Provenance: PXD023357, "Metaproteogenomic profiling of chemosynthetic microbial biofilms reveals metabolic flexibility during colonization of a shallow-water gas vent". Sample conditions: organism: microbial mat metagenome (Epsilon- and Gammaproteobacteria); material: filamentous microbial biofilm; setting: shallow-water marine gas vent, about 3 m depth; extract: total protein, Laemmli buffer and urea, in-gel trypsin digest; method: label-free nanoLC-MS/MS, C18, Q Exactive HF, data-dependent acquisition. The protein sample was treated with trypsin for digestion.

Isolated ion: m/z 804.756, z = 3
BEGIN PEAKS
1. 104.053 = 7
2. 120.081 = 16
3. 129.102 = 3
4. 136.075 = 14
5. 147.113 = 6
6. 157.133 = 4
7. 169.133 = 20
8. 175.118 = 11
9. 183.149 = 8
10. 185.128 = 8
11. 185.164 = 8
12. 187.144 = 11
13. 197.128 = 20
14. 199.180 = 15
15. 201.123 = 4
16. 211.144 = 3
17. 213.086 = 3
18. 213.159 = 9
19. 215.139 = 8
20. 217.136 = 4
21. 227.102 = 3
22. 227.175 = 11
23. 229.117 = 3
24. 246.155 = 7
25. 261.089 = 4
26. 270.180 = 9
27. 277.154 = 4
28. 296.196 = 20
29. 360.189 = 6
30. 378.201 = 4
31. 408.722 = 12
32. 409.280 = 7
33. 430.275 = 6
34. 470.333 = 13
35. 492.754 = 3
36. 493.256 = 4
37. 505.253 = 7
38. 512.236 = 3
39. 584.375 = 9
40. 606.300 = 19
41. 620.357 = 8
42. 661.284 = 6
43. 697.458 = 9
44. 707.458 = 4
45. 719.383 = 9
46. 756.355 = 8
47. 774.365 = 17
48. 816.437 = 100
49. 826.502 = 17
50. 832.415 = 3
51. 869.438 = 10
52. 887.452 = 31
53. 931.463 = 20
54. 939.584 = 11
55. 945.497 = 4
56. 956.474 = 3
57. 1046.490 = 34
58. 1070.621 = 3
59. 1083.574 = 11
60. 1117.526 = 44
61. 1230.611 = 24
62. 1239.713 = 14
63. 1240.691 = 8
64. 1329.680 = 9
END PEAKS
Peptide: LLMEETGIPVVIADDPLTC[Carbamidomethyl]VAR, 98%
Mods: carbamidomethylation on C19
Chemical formula: C105H178N26O34S2
Bonds covered: 14 of 21
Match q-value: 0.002
Precursor neutral mass: 2411.246 Da
Stretches of unproven order: M3-G7, P9-V10, C19-V20
Marked peaks: y7 (816.437) | y10 (1117.526) | y9 (1046.490) | b8 (887.452) | y11 (1230.611) | y8 (931.463) | int PV-CO (169.133) | int PV (197.128) | int PVV (296.196) | y5 (606.300) | b7 (774.365) | a2 (199.180) | y7 2+ (408.722) | int LT-CO (187.144) | y1 (175.118) | b10 (1083.574) | b2 (227.175) | b8-H2O (869.438) | int VI (213.159) | y6 (719.383) | y12 (1329.680) | int LT (215.139) | int VI-CO (185.164) | int IA (185.128) | b7-H2O (756.355) | int IP-CO (183.149) | y4 (505.253) | y2 (246.155) | Imm-M (104.053) | int IPVV (409.280) | int IA-CO (157.133) | int ME (261.089) | int IP (211.144) | int DP (213.086)